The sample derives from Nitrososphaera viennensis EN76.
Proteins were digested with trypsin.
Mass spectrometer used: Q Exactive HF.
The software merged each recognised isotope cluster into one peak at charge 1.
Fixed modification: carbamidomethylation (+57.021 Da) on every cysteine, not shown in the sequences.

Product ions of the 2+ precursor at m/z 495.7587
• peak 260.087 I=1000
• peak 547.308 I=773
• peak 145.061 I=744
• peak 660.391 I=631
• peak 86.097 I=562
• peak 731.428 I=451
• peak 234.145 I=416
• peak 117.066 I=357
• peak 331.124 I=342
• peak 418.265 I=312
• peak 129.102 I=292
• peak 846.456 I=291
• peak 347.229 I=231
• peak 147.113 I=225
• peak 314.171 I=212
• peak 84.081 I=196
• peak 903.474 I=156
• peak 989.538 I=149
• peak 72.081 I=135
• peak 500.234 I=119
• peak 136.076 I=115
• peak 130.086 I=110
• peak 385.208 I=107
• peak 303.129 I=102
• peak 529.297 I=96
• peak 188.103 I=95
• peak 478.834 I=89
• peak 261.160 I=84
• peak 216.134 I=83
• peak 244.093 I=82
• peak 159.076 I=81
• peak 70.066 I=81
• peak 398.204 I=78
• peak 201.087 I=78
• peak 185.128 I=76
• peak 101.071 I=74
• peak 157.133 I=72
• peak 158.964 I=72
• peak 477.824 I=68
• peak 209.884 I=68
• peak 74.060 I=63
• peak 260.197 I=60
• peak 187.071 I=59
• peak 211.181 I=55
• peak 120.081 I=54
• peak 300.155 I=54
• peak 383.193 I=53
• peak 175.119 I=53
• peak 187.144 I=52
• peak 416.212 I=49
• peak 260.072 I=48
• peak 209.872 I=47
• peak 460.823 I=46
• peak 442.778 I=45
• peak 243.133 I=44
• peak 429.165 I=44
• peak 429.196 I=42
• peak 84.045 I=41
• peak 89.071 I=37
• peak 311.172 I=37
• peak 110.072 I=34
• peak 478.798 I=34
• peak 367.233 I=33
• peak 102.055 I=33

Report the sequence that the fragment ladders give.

Precursor m/z 495.7587 at 2+ works out to 989.503 Da neutral mass.

The y-ion series, read from the C-terminus, with a start of 19.018 (water plus a proton):
y1 147.113: +128.095 = K
y2 234.145: +87.032 = S
y3 347.229: +113.084 = L/I
y4 418.265: +71.036 = A
y5 547.308: +129.043 = E
y6 660.391: +113.083 = L/I
y7 731.428: +71.037 = A
y8 846.456: +115.028 = D
y9 903.474: +57.018 = G
Gap from the last y ion to MH+: 87.04 = S

The b series is read from the N-terminus and starts from a proton (1.007):
b2 145.061: +144.054 = possibly G + S (order not shown)
b3 260.087: +115.026 = D
b4 331.124: +71.037 = A

The assignment is SGDAIEALSK, and calculation gives its mass as 989.503 Da. Note that the steps do not separate L from I.

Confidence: 0.99
Peaks accounted for:
260.087	b3
547.308	y5
145.061	b2
660.391	y6
86.097	imm L/I
731.428	y7
234.145	y2
117.066	a2
331.124	b4
418.265	y4
129.102	y1-H2O
846.456	y8
347.229	y3
147.113	y1
314.171	AIE internal
84.081	imm K-NH3
903.474	y9
130.086	y1-NH3
385.208	AIEA internal
303.129	a4
529.297	y5-H2O
216.134	y2-H2O
244.093	GDA internal
159.076	DA-CO internal
201.087	EA internal
185.128	AI internal
157.133	AI-CO internal
187.071	DA internal
300.155	DAI internal
243.133	IE internal
429.196	DAIE internal
84.045	imm E-H2O
102.055	imm E